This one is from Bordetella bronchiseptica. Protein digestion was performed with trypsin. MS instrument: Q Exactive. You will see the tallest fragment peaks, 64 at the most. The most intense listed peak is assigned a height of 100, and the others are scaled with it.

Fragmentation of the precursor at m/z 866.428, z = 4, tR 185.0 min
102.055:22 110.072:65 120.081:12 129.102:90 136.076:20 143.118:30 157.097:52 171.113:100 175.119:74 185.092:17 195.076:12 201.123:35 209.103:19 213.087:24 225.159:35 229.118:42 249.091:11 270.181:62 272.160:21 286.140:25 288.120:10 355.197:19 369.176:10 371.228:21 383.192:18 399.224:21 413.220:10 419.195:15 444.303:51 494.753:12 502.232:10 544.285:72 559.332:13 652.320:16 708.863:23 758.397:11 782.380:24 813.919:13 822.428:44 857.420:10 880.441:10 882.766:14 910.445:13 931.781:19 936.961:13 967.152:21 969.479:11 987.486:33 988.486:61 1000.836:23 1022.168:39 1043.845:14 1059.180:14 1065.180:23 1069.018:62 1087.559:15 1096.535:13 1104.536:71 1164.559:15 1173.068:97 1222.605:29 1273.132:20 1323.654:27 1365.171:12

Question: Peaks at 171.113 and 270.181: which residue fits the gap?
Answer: Between the peaks lies a gap of 99.068, matching valine (V), for which the residue mass is 99.068.

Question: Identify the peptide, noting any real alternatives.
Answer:
* LGVETGLM[+15.9949]TTVHAYTNDQVLTDVYHEDLRR 0.99

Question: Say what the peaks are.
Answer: 102.055: imm. E, 110.072: imm. H, 129.102: int GV-CO, 136.076: imm. Y, 143.118: a2+, 157.097: int GV, 171.113: b2+, 175.119: y1+, 201.123: int TV, 209.103: int HA, 229.118: int VE, 249.091: int M[+15.9949]T, 270.181: b3+, 272.160: int TGL, 286.140: int GVE, 288.120: int ETG, 371.228: a4+, 399.224: b4+, 413.220: y6++, 419.195: int TGLM[+15.9949], 444.303: y3+, 494.753: y7++, 544.285: y8++, 559.332: y4+, 652.320: y10++, 708.863: y11++, 758.397: y12++, 782.380: y19+++, 813.919: y13-NH3++, 822.428: y13++, 882.766: y22+++, 931.781: y23+++, 936.961: y15++, 969.479: y24+++, 987.486: y16++, 988.486: y7+, 1022.168: y26+++, 1065.180: y27+++, 1069.018: y17++, 1087.559: y8+, 1104.536: y18++, 1164.559: y19-NH3++, 1173.068: y19++, 1222.605: y20++, 1273.132: y21++, 1323.654: y22++

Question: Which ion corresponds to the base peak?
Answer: Peak m/z 171.113 -> b2+: the first 2 residues (LG), charge 1+.

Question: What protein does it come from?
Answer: Glyceraldehyde-3-phosphate dehydrogenase (gap, A0ABR4R983), residues 171 to 200.

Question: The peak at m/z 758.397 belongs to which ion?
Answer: m/z 758.397 is identified as y12++, representing the last 12 residues (VLTDVYHEDLRR), charge 2+.

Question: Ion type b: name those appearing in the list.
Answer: b2, b3 and b4.